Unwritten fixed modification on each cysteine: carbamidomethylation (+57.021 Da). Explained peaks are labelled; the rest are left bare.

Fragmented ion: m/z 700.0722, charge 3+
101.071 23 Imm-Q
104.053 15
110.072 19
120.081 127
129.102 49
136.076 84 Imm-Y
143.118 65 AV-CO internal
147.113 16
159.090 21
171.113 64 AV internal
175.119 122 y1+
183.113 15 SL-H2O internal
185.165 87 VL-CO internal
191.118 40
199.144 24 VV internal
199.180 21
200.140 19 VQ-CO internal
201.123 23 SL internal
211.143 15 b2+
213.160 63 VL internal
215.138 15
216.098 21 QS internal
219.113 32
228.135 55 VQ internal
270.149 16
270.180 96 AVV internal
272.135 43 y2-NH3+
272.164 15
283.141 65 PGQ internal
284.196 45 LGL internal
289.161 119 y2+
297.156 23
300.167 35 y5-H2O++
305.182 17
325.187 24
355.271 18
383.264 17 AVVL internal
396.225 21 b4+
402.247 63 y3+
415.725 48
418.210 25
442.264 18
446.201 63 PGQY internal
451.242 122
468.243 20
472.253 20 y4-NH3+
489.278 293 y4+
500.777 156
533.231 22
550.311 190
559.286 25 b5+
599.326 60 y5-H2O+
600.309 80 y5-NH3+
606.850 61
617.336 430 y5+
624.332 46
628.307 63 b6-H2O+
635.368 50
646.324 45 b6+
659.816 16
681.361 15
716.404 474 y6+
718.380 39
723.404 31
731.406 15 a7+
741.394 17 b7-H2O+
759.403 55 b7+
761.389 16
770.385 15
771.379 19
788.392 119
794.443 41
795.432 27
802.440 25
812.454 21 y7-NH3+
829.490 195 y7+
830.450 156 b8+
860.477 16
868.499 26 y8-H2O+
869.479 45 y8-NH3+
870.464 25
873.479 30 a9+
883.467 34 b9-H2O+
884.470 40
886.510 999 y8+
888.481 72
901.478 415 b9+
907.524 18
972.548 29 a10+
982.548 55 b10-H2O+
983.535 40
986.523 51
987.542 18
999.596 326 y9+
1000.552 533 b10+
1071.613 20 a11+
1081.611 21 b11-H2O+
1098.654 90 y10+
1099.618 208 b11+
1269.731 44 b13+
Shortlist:
#1 LPGQYSLAAVVLGLVQSLNR (confidence 98%)
Backbone bonds with an ion: 17 of 19
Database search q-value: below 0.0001
Organism: Mus musculus
Order not shown by the fragments: L1-P2, G3-Q4
Looks chimeric with: AFVTDWDKVTATVAGLTLLAVGVYSAK, charge 4, m/z 699.89; its peaks: y1+ = 147.113, b2+ = 219.113, y3+ = 305.182, y4+ = 468.243, y6+ = 624.332, y7+ = 723.404, y8+ = 794.443, y9+ = 907.524

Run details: Organism: Mus musculus. Proteins were subjected to digestion with trypsin.